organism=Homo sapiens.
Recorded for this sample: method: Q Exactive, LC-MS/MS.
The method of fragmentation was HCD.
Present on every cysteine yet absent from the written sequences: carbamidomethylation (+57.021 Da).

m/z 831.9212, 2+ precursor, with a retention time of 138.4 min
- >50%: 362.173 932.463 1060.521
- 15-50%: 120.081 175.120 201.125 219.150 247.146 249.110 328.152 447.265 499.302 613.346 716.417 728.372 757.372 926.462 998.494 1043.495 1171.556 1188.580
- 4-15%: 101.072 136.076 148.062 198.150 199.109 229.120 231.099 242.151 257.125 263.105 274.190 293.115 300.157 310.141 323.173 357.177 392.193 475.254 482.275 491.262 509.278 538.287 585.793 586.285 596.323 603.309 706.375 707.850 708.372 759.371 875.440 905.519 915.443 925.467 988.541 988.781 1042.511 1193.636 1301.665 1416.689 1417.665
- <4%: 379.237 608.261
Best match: VFDIQQGFDNPQVR
Confidence in the match: 99%
PTMs: none
Theoretical neutral mass: 1661.8162 Da
Precursor error: +7.0 ppm
Intensity explained: 67%
Backbone bonds with an ion: 11 of 13
Protein match: Sterol-4-alpha-carboxylate 3-dehydrogenase, decarboxylating (NSDHL, Q15738)
Protein positions: 66-79
Species: Homo sapiens
Order taken from the database: V1-F2, P11-Q12
Interpreted peaks: [(362.17, "b3"), (932.46, "y8"), (1060.52, "y9"), (1188.58, "y10"), (613.35, "y5"), (499.30, "y4"), (201.13, "int. DI-CO"), (120.08, "immonium F"), (1043.50, "y9-NH3"), (1171.56, "y10-NH3"), (175.12, "y1"), (219.15, "a2"), (247.15, "b2"), (728.37, "y6"), (447.27, "a4"), (242.15, "int. IQ"), (1416.69, "y12"), (875.44, "y7"), (229.12, "int. DI"), (101.07, "immonium Q"), (475.25, "b4"), (357.18, "int. DIQ"), (585.79, "y10-H2O^2"), (274.19, "y2"), (263.11, "int. FD"), (596.32, "y5-NH3"), (257.13, "int. QQ"), (482.28, "y4-NH3"), (1301.67, "y11"), (1042.51, "y9-H2O"), (586.29, "b5-NH3"), (915.44, "y8-NH3")]